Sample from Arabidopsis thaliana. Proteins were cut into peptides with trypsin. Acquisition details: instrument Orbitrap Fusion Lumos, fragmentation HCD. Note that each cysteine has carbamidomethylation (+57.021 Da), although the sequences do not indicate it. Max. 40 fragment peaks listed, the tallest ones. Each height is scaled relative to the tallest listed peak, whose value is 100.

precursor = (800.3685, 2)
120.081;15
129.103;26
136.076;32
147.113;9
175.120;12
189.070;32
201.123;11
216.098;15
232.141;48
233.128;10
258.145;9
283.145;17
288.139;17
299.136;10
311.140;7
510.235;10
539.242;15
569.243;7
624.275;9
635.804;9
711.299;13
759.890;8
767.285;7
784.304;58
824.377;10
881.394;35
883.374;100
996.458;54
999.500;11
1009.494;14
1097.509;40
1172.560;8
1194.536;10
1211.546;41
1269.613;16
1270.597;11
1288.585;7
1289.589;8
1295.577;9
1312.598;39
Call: MGVTNTIVCNYDGR
Confidence: 0.99
Other candidates: none
Modified residues: only the fixed ones; Chemical formula: C65H106N20O23S2; Mass error: +2.7 ppm; Share of listed intensity explained: 66%; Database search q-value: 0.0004; Measured neutral mass: 1598.722 Da
Peaks accounted for:
y(1) 175.120
y(2) 232.141
y(4) 510.235
y(5) 624.275
y(6) 784.304
y(7) 883.374
y(8) 996.458
y(9) 1097.509
y(10) 1211.546
y(11) 1312.598
b(2) 189.070
b(3) 288.139
y(6)-NH3 767.285
y(11)-NH3 1295.577
int(VT) 201.123
int(TN) 216.098
int(GVT) 258.145
imm(Y) 136.076